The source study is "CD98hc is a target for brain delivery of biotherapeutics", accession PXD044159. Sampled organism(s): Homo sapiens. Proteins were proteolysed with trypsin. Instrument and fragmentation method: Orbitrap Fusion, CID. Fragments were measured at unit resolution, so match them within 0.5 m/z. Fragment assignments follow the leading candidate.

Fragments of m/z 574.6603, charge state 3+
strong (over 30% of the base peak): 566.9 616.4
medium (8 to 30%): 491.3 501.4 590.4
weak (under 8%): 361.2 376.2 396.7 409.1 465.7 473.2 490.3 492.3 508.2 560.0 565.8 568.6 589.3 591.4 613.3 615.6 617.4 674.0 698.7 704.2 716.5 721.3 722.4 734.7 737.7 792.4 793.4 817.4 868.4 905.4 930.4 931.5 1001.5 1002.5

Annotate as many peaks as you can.
m/z 361.2: y4²⁺
m/z 376.2: y1
m/z 396.7: y5²⁺
m/z 465.7: b6²⁺
m/z 473.2: y2-H2O
m/z 491.3: y2
m/z 501.4: b7²⁺
m/z 566.9: b8²⁺
m/z 590.4: y3
m/z 591.4: y3 M+1
m/z 616.4: b9²⁺
m/z 674.0: b10²⁺
m/z 721.3: y4
m/z 722.4: y4 M+1
m/z 792.4: y5
m/z 793.4: y5 M+1
m/z 817.4: b5
m/z 905.4: y6
m/z 930.4: b6
m/z 931.5: b6 M+1
m/z 1001.5: b7
m/z 1002.5: b7 M+1

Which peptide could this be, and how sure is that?
[TMT6plex]-SLNC[Carbamidomethyl]IIAMVDK[TMT6plex] (secure, 99%)